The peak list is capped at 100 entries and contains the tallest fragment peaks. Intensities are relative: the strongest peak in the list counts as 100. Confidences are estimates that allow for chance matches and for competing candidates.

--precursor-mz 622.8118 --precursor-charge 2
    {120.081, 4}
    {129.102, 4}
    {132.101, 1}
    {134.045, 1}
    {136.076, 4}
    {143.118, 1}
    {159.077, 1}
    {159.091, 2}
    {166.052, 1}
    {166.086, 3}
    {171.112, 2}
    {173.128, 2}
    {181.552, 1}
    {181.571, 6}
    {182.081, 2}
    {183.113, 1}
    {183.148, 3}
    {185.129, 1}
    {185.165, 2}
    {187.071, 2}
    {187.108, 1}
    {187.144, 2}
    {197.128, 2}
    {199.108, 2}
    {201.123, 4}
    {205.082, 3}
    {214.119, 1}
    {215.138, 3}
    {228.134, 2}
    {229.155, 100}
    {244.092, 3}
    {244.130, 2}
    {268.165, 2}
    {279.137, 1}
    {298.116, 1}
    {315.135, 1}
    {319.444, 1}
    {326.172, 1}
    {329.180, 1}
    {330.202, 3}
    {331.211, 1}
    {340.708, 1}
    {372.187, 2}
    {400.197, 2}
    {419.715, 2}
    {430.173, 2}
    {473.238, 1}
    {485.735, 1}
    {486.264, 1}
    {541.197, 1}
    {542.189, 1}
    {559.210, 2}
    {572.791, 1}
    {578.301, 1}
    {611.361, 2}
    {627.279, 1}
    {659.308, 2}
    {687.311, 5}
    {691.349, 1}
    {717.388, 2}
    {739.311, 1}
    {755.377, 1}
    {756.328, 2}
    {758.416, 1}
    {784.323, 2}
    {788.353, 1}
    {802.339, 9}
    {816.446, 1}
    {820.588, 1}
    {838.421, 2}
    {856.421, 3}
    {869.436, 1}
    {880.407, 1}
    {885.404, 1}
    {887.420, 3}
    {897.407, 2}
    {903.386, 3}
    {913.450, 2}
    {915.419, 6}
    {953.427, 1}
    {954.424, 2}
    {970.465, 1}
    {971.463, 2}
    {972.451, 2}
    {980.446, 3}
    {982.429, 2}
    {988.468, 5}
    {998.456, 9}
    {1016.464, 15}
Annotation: y(1) at 132.101, Imm-W at 159.091, internal TP-28 at 171.112, internal LT-28 at 187.144, internal LT-18 at 197.128, internal TP at 199.108, internal LT at 215.138, y(2) at 229.155, internal DQ at 244.092, b(2) at 244.130, y(3) at 330.202, b(3) at 372.187, internal DQW at 430.173, internal DQWE at 559.210, b(5) at 687.311, b(6)-18 at 784.323, b(6) at 802.339, a(7) at 887.420, b(7)-18 at 897.407, b(7) at 915.419, a(8) at 988.468, b(8)-18 at 998.456, b(8) at 1016.464
Rank 1: KDQWEDLTPL
Assignment confidence: 99%
Error: +0.5 ppm
Intensity explained: 61%
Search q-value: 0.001
Precursor neutral mass: 1243.609 Da

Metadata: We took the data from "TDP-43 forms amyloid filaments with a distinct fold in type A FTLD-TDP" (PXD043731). Sample species: Homo sapiens. The protein sample was treated with chymotrypsin for digestion. Data were collected with HCD fragmentation on Orbitrap Eclipse.